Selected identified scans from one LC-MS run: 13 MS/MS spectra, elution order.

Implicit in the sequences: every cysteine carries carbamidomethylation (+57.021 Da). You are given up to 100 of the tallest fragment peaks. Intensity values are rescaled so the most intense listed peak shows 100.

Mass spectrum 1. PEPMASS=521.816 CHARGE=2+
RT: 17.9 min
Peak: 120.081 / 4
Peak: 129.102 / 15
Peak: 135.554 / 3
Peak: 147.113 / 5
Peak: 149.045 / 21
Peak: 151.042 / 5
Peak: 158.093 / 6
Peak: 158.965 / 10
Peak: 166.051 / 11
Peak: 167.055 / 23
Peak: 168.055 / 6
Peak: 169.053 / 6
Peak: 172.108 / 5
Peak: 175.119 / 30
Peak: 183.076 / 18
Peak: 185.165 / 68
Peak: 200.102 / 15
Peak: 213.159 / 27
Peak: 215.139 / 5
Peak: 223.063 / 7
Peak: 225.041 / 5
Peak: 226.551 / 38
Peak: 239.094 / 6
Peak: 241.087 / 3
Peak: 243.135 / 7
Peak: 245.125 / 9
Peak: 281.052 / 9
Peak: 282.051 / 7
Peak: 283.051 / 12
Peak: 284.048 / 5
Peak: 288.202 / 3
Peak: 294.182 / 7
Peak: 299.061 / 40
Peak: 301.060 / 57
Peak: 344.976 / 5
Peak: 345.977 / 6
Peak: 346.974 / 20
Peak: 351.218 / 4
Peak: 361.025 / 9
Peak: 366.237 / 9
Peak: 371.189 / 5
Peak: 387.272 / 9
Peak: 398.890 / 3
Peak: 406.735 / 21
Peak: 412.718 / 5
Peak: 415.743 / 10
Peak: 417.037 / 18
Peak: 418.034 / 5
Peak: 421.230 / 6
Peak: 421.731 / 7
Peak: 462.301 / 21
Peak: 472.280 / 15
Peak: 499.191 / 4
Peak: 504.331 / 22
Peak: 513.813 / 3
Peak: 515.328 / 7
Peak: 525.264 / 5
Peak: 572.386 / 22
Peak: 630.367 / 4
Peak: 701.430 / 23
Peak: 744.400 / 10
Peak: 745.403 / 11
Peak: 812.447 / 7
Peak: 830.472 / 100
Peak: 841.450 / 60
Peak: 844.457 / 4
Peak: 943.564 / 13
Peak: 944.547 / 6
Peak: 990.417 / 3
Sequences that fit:
  VIEEGKVIR	secure, 99%
Calculated mass: 1041.6182 Da
Bond coverage: 7 of 8
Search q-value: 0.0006
Ions assigned: 175.12: y1 | 288.20: y2 | 387.27: y3 | 572.39: y5 | 701.43: y6 | 351.22: y6^2 | 830.47: y7 | 415.74: y7^2 | 943.56: y8 | 472.28: y8^2 | 213.16: b2 | 158.09: y1-17 | 406.74: y7-18^2 | 185.17: a2

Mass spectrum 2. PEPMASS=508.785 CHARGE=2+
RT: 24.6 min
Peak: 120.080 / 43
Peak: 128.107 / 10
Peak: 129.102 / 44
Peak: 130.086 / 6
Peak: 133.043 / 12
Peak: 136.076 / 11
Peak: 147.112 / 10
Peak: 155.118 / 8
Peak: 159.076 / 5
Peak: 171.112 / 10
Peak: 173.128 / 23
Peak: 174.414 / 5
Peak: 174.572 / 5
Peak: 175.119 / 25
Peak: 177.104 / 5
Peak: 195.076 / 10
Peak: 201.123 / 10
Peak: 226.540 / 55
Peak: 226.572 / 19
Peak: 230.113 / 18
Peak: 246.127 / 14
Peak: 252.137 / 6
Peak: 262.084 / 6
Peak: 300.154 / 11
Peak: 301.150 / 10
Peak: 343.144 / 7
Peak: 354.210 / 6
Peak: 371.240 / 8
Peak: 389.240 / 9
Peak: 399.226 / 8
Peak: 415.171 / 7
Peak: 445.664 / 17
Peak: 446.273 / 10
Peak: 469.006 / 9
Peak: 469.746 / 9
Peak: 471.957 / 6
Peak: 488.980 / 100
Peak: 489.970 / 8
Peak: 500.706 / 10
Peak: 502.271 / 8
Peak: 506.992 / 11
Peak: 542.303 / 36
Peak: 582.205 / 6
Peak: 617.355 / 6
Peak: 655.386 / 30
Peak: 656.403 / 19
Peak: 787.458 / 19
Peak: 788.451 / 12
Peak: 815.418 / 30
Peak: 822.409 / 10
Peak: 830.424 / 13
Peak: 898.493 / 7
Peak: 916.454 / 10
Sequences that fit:
  TQAVEVIEK	probable, 90%
Calculated mass: 1015.5550 Da
Bond coverage: 5 of 8
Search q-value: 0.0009
Ions assigned: 147.11: y1 | 389.24: y3 | 617.36: y5 | 787.46: y7 | 230.11: b2 | 301.15: b3 | 129.10: y1-18 | 130.09: y1-17 | 898.49: y8-17

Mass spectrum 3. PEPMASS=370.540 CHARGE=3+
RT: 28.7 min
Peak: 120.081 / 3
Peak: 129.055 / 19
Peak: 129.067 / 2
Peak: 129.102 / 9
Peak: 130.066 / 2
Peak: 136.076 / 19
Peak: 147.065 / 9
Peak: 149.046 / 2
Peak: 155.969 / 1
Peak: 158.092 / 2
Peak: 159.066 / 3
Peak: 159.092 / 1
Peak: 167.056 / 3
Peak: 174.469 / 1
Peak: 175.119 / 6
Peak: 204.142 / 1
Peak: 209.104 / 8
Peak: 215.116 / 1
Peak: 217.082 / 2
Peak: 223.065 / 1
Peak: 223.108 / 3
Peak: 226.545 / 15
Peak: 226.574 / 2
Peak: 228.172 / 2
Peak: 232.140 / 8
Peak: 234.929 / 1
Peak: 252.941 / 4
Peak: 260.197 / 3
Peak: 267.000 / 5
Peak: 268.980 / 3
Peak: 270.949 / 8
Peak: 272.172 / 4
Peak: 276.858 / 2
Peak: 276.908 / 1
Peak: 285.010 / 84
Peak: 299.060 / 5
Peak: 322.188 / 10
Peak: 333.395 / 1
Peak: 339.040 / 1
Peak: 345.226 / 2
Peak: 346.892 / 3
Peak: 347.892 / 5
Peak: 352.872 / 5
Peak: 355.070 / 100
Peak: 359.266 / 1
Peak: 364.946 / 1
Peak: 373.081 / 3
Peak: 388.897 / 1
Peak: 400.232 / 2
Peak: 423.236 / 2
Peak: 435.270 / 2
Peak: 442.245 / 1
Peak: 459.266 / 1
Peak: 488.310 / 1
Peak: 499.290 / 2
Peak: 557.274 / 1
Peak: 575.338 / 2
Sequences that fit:
  AHLLTDNLGR	probable, 90%
Calculated mass: 1108.5989 Da
Bond coverage: 7 of 9
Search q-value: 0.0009
Ions assigned: 175.12: y1 | 232.14: y2 | 345.23: y3 | 459.27: y4 | 209.10: b2 | 322.19: b3 | 435.27: b4 | 158.09: y1-17 | 215.12: y2-17 | 442.25: y4-17 | 557.27: y5-17

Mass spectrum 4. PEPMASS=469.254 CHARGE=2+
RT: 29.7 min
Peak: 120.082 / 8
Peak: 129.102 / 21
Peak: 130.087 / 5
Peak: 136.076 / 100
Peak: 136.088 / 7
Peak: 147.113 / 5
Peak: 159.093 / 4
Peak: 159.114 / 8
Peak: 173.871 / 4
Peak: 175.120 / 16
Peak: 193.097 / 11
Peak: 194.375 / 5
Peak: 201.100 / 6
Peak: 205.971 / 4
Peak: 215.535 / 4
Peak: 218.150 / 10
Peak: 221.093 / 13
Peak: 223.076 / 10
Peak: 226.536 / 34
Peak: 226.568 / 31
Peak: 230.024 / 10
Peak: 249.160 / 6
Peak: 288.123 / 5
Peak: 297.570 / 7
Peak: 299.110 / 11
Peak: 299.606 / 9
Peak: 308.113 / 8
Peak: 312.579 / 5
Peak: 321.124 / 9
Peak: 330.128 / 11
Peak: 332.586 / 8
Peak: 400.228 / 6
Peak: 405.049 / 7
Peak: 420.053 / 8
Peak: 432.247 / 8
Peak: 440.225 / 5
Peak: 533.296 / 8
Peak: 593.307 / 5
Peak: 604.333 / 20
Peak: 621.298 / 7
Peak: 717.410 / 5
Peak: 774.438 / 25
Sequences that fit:
  YGLATDVAK	secure, 99%
Calculated mass: 936.4916 Da
Bond coverage: 8 of 8
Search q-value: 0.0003
Ions assigned: 147.11: y1 | 218.15: y2 | 432.25: y4 | 533.30: y5 | 604.33: y6 | 717.41: y7 | 774.44: y8 | 221.09: b2 | 621.30: b6 | 129.10: y1-18 | 130.09: y1-17 | 193.10: a2 | 136.08: immonium Y

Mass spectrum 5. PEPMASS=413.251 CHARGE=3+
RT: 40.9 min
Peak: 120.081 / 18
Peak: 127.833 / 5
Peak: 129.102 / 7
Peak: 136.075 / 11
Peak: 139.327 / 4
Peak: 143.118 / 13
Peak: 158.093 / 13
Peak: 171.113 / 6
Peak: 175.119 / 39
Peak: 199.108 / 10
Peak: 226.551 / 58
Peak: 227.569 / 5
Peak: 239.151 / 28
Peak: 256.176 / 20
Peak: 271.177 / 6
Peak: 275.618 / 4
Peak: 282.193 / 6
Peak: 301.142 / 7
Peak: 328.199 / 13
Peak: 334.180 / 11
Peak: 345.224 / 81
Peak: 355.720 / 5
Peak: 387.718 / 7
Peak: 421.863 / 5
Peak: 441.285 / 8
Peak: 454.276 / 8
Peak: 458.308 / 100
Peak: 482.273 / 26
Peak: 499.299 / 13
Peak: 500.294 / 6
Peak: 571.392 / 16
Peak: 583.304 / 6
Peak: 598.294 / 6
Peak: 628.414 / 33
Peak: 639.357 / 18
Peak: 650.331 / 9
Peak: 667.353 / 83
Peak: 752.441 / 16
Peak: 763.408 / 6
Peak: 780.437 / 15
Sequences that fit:
  VRPEQGLLGLR	secure, 99%
Calculated mass: 1236.7303 Da
Bond coverage: 7 of 10
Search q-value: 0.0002
Ions assigned: 175.12: y1 | 345.22: y3 | 458.31: y4 | 571.39: y5 | 628.41: y6 | 256.18: b2 | 482.27: b4 | 667.35: b6 | 334.18: b6^2 | 780.44: b7 | 158.09: y1-17 | 271.18: y2-17 | 328.20: y3-17 | 441.29: y4-17 | 239.15: b2-17 | 120.08: b2-17^2 | 650.33: b6-17 | 763.41: b7-17 | 454.28: a4 | 639.36: a6 | 752.44: a7 | 143.12: int GL-28 | 171.11: int GL

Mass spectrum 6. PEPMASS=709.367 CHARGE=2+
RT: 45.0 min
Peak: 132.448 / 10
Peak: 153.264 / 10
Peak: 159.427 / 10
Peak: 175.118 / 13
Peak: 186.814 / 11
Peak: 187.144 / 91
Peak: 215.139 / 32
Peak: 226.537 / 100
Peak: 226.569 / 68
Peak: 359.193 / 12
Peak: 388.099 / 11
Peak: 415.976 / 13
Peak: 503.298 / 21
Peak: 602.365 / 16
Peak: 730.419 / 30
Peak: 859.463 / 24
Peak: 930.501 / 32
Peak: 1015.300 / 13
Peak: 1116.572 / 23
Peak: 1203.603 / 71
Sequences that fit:
  TLSGEAEQVSQLR	secure, 99%
Calculated mass: 1416.7209 Da
Bond coverage: 9 of 12
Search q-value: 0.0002
Ions assigned: 175.12: y1 | 503.30: y4 | 602.37: y5 | 730.42: y6 | 859.46: y7 | 930.50: y8 | 1116.57: y10 | 1203.60: y11 | 215.14: b2 | 359.19: b4 | 187.14: a2

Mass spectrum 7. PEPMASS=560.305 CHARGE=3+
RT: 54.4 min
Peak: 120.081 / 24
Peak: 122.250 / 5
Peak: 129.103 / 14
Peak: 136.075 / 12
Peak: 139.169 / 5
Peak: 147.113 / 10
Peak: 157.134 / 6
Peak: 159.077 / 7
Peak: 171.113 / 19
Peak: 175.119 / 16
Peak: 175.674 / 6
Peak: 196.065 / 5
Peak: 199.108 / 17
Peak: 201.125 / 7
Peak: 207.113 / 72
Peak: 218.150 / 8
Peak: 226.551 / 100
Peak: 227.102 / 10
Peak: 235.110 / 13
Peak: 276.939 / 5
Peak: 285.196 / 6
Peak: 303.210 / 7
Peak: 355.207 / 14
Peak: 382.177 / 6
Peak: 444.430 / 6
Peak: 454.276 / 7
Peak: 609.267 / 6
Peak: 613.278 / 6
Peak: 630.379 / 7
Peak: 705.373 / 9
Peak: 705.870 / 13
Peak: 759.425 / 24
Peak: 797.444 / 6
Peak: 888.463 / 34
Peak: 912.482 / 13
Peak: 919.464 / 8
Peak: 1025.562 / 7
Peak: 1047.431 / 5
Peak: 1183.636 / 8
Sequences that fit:
  LGVPEGTLDTEIVHAK	secure, 99%
Calculated mass: 1677.8938 Da
Bond coverage: 10 of 15
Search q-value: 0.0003
Ions assigned: 147.11: y1 | 218.15: y2 | 355.21: y3 | 454.28: y4 | 797.44: y7 | 912.48: y8 | 1025.56: y9 | 1183.64: y11 | 705.37: y13^2 | 171.11: b2 | 129.10: y1-18 | 201.13: y2-17 | 705.87: y13^2 iso1

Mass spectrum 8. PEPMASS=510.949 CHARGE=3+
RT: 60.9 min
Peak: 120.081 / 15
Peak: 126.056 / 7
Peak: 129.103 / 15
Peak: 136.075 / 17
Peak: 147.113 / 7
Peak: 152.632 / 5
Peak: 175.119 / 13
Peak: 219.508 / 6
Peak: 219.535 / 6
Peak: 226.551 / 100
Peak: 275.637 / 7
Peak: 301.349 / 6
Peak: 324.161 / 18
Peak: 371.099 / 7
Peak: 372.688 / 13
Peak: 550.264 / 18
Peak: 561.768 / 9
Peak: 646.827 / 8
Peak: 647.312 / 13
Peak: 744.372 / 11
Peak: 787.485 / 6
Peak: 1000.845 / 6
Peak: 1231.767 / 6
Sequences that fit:
  LKLFEGVPPPYDR	probable, 90%
Calculated mass: 1529.8242 Da
Bond coverage: 4 of 12
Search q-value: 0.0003
Ions assigned: 175.12: y1 | 550.26: y4 | 275.64: y4^2 | 647.31: y5 | 324.16: y5^2 | 744.37: y6 | 372.69: y6^2 | 787.49: b7 | 120.08: immonium F | 136.08: immonium Y

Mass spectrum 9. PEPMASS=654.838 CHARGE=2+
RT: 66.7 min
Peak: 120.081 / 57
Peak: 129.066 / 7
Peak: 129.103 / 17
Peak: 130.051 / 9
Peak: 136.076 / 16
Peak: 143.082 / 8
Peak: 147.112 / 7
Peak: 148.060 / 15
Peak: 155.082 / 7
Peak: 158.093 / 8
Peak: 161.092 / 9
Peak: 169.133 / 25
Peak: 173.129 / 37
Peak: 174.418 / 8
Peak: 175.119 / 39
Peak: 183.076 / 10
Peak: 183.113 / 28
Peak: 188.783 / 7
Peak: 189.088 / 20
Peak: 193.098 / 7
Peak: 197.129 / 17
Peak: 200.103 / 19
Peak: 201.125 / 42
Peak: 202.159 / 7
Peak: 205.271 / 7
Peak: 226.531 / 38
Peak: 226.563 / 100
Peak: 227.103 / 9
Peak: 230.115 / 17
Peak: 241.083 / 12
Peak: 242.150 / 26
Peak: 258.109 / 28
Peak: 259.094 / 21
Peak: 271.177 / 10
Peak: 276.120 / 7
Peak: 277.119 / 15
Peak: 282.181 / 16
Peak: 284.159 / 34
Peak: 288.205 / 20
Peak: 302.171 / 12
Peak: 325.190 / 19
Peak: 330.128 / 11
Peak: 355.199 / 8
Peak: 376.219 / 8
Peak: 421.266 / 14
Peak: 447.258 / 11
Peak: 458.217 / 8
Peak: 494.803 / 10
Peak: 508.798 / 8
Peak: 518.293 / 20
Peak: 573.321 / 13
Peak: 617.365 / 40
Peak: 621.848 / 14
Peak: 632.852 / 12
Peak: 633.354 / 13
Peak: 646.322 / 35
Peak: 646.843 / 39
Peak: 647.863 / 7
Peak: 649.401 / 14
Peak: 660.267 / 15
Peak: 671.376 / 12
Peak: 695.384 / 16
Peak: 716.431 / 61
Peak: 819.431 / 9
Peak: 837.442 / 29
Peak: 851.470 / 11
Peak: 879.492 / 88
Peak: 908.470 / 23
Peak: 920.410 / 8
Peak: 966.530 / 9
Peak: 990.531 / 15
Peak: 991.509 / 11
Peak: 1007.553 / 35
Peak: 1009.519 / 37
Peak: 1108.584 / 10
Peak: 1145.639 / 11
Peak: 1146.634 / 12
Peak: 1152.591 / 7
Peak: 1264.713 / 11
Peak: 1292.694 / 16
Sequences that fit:
  RWDSDFLTLR	secure, 99%
Calculated mass: 1307.6622 Da
Bond coverage: 6 of 9
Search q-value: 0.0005
Ions assigned: 175.12: y1 | 288.21: y2 | 649.40: y5 | 851.47: y7 | 1152.59: y9 | 458.22: b3 | 660.27: b5 | 920.41: b7 | 158.09: y1-17 | 271.18: y2-17 | 646.32: precursor-17^2 | 120.08: immonium F

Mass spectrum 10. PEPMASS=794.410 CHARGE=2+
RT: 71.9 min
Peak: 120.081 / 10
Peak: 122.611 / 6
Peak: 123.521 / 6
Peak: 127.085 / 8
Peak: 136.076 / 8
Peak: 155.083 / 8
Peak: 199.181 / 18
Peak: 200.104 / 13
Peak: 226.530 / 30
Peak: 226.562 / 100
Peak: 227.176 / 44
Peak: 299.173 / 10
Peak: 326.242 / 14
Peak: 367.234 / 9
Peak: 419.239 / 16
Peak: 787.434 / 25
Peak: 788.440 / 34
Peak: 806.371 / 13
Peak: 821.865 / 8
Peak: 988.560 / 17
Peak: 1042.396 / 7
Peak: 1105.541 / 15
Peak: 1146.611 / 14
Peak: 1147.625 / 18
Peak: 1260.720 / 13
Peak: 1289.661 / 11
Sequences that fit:
  QAVLAGLEAGGSDPFR	probable, 90%
Calculated mass: 1586.8053 Da
Bond coverage: 5 of 15
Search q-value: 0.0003
Ions assigned: 419.24: y3 | 806.37: y8 | 1105.54: y11 | 1289.66: y13 | 200.10: b2 | 299.17: b3 | 120.08: immonium F

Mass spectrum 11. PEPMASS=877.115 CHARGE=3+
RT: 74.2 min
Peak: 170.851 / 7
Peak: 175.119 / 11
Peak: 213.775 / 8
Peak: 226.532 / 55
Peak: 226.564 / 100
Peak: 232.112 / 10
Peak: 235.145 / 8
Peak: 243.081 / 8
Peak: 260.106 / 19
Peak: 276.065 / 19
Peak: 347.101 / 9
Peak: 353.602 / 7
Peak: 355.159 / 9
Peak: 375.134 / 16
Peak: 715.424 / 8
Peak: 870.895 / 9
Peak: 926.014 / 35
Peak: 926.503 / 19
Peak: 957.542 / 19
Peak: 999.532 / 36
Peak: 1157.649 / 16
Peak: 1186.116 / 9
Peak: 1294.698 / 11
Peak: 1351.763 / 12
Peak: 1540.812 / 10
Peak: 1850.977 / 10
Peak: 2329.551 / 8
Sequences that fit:
  VCDASVFPTITSGHTVSPTIALAER	probable, 90%
Calculated mass: 2628.3218 Da
Bond coverage: 8 of 24
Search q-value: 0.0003
Ions assigned: 175.12: y1 | 957.54: y9 | 1157.65: y11 | 1294.70: y12 | 1850.98: y18 | 926.01: y18^2 | 999.53: y19^2 | 260.11: b2 | 375.13: b3 | 232.11: a2 | 347.10: int CDA

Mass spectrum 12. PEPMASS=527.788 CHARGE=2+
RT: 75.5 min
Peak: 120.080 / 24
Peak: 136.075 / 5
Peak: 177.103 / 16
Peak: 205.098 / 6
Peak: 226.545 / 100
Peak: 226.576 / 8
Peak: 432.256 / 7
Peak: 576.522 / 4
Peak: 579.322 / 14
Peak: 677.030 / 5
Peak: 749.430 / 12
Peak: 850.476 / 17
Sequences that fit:
  GFTGLFSGLR	probable, 90%
Calculated mass: 1053.5607 Da
Bond coverage: 4 of 9
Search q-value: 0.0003
Ions assigned: 432.26: y4 | 579.32: y5 | 749.43: y7 | 850.48: y8 | 205.10: b2 | 177.10: a2 | 120.08: immonium F

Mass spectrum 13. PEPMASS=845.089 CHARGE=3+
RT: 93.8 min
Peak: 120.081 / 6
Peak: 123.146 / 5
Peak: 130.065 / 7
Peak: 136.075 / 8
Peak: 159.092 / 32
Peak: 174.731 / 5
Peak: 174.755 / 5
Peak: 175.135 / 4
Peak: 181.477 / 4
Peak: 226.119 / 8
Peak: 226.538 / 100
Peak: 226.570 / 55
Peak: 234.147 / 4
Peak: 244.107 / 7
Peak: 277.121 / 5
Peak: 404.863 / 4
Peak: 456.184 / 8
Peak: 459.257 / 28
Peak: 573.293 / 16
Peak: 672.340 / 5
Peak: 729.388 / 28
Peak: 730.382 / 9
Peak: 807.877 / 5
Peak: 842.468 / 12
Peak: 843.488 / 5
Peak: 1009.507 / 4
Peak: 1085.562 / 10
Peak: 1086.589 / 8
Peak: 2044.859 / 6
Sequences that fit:
  EFNTVTAGIQGSGWGWLGVNPQSK	probable, 90%
Calculated mass: 2532.2397 Da
Bond coverage: 7 of 23
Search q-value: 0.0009
Ions assigned: 234.15: y2 | 459.26: y4 | 573.29: y5 | 729.39: y7 | 842.47: y8 | 1085.56: y10 | 277.12: b2 | 120.08: immonium F | 159.09: immonium W

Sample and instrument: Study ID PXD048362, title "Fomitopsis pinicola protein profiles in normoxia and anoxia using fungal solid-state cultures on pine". Species: Fomitopsis pinicola. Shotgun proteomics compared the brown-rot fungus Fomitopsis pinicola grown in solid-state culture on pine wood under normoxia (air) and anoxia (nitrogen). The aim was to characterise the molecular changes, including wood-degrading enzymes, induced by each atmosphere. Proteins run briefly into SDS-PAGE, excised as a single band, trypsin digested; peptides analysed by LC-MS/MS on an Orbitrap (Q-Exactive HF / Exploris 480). Protease for the digest: trypsin. The mass spectrometer was Orbitrap Exploris 480.